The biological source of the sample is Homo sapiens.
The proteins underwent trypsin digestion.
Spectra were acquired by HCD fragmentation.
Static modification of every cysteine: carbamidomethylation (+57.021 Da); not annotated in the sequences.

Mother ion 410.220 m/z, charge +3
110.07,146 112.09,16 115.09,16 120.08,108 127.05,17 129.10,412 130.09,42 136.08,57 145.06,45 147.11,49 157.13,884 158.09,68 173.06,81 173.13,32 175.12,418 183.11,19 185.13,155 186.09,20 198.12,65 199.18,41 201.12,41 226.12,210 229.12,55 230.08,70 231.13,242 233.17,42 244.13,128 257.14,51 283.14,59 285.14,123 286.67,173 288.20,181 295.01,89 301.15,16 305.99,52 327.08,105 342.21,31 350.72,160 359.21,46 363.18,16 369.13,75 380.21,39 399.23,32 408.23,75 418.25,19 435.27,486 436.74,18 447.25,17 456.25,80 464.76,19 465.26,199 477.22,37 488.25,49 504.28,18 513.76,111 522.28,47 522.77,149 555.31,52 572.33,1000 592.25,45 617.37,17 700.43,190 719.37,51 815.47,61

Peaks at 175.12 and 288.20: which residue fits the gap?
Gap 113.08: leucine or isoleucine (L/I), residue mass 113.08.

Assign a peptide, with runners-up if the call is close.
1. ALDGGN[Deamidated]KHFLR: firm

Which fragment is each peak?
110.07 = immonium H | 112.09 = immonium R-NH3 | 120.08 = immonium F | 145.06 = internal DG-CO | 157.13 = a_2+ | 158.09 = y_1-NH3+ | 173.06 = internal DG | 175.12 = y_1+ | 185.13 = b_2+ | 201.12 = internal LD-CO | 229.12 = internal LD | 230.08 = internal DGG | 244.13 = internal N[Deamidated]K | 257.14 = internal HF-CO | 285.14 = internal HF | 286.67 = y_4++ | 288.20 = y_2+ | 301.15 = internal GN[Deamidated]K | 350.72 = y_5++ | 408.23 = y_6++ | 418.25 = y_3-NH3+ | 435.27 = y_3+ | 436.74 = y_7++ | 465.26 = y_8++ | 513.76 = y_9-H2O++ | 522.77 = y_9++ | 555.31 = y_4-NH3+ | 572.33 = y_4+ | 700.43 = y_5+

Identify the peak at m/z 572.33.
m/z 572.33: y_4+, the last 4 residues (HFLR), charge 1+.